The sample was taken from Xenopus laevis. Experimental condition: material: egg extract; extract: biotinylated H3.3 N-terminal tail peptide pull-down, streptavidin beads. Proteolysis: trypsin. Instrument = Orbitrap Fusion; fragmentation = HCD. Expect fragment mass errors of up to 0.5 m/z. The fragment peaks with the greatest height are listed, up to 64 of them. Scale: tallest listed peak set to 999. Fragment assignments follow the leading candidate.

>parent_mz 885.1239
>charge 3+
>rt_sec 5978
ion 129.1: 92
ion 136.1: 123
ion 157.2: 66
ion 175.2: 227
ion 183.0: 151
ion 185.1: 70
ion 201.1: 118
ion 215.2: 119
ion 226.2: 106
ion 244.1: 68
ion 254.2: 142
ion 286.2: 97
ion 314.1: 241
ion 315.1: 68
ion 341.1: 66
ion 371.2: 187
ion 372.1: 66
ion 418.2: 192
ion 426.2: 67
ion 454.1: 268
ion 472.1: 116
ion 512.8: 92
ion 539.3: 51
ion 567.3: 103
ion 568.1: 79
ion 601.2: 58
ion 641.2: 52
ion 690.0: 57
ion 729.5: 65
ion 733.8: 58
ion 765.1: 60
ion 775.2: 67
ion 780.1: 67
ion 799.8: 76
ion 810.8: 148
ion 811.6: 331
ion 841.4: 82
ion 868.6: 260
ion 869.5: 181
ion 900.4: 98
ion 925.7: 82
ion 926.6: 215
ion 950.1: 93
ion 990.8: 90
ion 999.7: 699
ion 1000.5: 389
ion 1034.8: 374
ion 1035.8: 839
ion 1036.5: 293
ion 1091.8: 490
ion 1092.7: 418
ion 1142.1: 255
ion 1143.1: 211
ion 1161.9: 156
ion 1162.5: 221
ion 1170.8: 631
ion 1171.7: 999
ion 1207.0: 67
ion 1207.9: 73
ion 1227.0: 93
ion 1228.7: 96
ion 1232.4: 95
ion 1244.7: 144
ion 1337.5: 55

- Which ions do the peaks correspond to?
  175.2 [y1 +R]; 418.2 [y3 +QD]; 1244.7 [y10]; 729.5 [y12(2+) +GR]; 810.8 [y13(2+) +Y]; 868.6 [y14(2+) +D]; 999.7 [y16(2+) +FD]; 1034.8 [y17(2+) +A]; 1091.8 [y18(2+) +L]; 1142.1 [y19(2+) +T]; 1170.8 [y20(2+) +G]; 1227.0 [y21(2+) +L]; 201.1 [b2 +(ac)-SA]; 314.1 [b3 +L]; 371.2 [b4 +G]; 157.2 [y1-H2O]; 990.8 [y16-H2O(2+)]; 183.0 [b2-H2O]; 454.1 [b5-H2O]; 567.3 [b6-H2O]; 900.4 [b9-H2O]; 286.2 [a3]; 136.1 [imm(Y)]; 372.1 [b4 isotope]

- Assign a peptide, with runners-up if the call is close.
  (ac)-SALGTLAFDDYGRPFIIIKDQDR
P(correct): 99%
Alternatives: none

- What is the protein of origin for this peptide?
  T-complex protein 1 subunit epsilon (cct5.S, Q7ZTM0), residues 2 to 24.

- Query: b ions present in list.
  b2, b3 and b4.